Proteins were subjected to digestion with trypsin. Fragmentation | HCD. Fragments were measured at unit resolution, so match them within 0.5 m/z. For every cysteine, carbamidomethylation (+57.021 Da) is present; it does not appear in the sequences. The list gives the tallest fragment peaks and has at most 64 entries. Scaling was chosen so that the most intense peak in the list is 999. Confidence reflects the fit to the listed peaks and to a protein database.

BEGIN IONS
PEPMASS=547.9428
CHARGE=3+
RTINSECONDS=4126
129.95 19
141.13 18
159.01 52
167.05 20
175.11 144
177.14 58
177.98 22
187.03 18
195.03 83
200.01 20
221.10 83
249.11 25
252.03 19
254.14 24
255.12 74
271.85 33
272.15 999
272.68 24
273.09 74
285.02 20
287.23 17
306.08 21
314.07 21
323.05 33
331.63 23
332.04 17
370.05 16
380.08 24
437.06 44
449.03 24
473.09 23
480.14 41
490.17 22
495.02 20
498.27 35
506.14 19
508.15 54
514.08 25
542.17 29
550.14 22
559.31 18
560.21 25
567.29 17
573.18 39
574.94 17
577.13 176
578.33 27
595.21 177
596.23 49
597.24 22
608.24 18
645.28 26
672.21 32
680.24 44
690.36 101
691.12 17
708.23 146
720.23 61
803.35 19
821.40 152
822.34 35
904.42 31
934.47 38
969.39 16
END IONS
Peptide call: GHGAGGASILTFWDPR
ID confidence: firm, 99%
Alternatives: none found
Modifications: none
Molecular formula: C74H108N22O21
Theoretical neutral mass: 1640.8059 Da
Intensity explained: 69%
Cleavages seen: 12 of 15
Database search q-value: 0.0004
Peak assignments: 159.01 is imm W, 175.11 is y1, 195.03 is b2, 252.03 is b3, 254.14 is y2-H2O, 272.15 is y2, 323.05 is b4, 380.08 is b5, 437.06 is b6, 480.14 is a7, 490.17 is b7-H2O, 508.15 is b7, 573.18 is y4, 577.13 is b8-H2O, 578.33 is b8-H2O M+1, 595.21 is b8, 596.23 is b8 M+1, 690.36 is b9-H2O, 708.23 is b9, 720.23 is y5, 821.40 is b10 or y6, 904.42 is b11-H2O, 934.47 is y7